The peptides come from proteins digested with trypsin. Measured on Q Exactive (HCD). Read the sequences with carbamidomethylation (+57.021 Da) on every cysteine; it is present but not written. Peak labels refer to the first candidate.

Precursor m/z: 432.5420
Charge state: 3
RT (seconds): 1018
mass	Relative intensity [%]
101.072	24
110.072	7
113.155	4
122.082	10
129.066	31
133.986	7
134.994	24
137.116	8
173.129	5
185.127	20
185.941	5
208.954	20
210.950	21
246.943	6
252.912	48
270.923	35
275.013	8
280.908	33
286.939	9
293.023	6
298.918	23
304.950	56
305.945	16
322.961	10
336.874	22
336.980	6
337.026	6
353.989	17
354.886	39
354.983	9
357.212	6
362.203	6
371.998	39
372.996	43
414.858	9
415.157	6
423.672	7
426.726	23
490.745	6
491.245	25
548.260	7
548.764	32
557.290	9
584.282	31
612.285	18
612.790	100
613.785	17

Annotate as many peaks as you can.
185.127 -> y1 +R(+10); 357.212 -> y3 +TA; 557.290 -> y5 +AE; 362.203 -> y6²⁺ +R(+10); 426.726 -> y7²⁺ +E; 491.245 -> y8²⁺ +E; 548.764 -> y9²⁺ +D; 584.282 -> y10²⁺ +A; 612.790 -> y11²⁺ +G; 129.066 -> b2 +AG; 101.072 -> a2

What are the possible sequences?
  AGADEER(+10)AETAR(+10): 99%

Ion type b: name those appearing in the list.
b2.

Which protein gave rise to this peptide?
T-complex protein 1 subunit beta (CCT2, P78371, Homo sapiens), residues 14 to 25.